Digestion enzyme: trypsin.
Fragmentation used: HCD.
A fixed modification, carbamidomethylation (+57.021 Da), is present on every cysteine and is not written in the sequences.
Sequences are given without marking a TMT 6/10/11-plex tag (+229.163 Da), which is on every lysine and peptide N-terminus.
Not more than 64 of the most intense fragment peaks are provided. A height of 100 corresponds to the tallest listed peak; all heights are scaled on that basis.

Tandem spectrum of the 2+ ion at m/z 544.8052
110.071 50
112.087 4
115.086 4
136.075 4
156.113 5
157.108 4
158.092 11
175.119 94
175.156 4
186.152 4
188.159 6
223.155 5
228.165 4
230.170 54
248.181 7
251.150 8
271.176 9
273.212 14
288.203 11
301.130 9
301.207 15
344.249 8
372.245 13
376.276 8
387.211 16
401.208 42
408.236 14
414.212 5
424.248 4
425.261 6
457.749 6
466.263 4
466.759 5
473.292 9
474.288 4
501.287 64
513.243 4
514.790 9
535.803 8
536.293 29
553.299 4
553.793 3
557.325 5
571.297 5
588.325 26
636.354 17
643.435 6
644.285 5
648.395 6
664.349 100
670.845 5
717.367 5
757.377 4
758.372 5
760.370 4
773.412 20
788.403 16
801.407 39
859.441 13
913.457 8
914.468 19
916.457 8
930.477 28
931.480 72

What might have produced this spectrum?
AAEYHLR (99%)

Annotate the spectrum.
110.071,imm H
112.087,imm R-NH3
136.075,imm Y
157.108,y1-H2O
158.092,y1-NH3
175.119,y1
223.155,int. HL-CO
230.170,intact tag
251.150,int. HL
271.176,y2-NH3
273.212,a1
288.203,y2
301.130,int. YH
301.207,b1
344.249,a2
372.245,b2
401.208,b5(2+)
408.236,y3-NH3
414.212,int. YHL
425.261,y3
457.749,b6(2+)
473.292,a3
501.287,b3
535.803,p-H2O(2+)
536.293,p-NH3(2+)
571.297,y4-NH3
588.325,y4
636.354,a4
664.349,b4
717.367,y5
773.412,a5
788.403,y6
801.407,b5